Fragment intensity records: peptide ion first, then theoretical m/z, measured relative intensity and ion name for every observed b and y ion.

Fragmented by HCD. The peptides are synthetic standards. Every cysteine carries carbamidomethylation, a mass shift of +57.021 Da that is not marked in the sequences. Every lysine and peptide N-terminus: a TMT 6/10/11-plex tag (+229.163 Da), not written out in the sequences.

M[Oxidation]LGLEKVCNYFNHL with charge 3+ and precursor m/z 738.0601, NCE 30
269.1608 / 48 y2
377.2056 / 4 b1
383.2037 / 14 y3
490.2897 / 3 b2
530.2722 / 5 y4
547.3112 / 1 b3
573.8515 / 8 b6^2+
623.3857 / 13 b7^2+
660.3952 / 2 b4
703.4010 / 9 b8^2+
712.3713 / 3 y9^2+
760.4225 / 20 b9^2+
789.4378 / 3 b5
807.3784 / 2 y6
833.4346 / 2 y11^2+
841.9542 / 34 b10^2+
861.9454 / 4 y12^2+
915.4883 / 33 b11^2+
918.4874 / 6 y13^2+
967.4091 / 3 y7
972.5098 / 100 b12^2+
1041.0393 / 1 b13^2+
1066.4774 / 1 y8

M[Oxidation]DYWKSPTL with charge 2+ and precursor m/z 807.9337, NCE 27
330.2024 / 22 y3
377.2056 / 22 b1
417.2344 / 14 y4
492.2325 / 80 b2
599.8202 / 53 b5^2+
643.3362 / 100 b6^2+
655.2959 / 14 b3
691.8625 / 5 b7^2+
742.3864 / 65 b8^2+
774.4922 / 30 y5
841.3752 / 16 b4
960.5716 / 15 y6
1123.6349 / 50 y7
1238.6619 / 12 y8
1285.6652 / 8 b6

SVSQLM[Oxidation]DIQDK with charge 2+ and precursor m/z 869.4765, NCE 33
317.2022 / 34 b1
376.2757 / 100 y1
416.2707 / 34 b2
491.3027 / 19 y2
503.3027 / 18 b3
619.3613 / 25 y3
631.3613 / 33 b4
732.4453 / 39 y4
744.4453 / 26 b5
847.4723 / 14 y5
891.4807 / 2 b6
994.5077 / 4 y6
1006.5077 / 11 b7
1107.5917 / 2 y7
1119.5917 / 3 b8
1247.6503 / 1 b9
1322.6824 / 3 y9
1362.6772 / 6 b10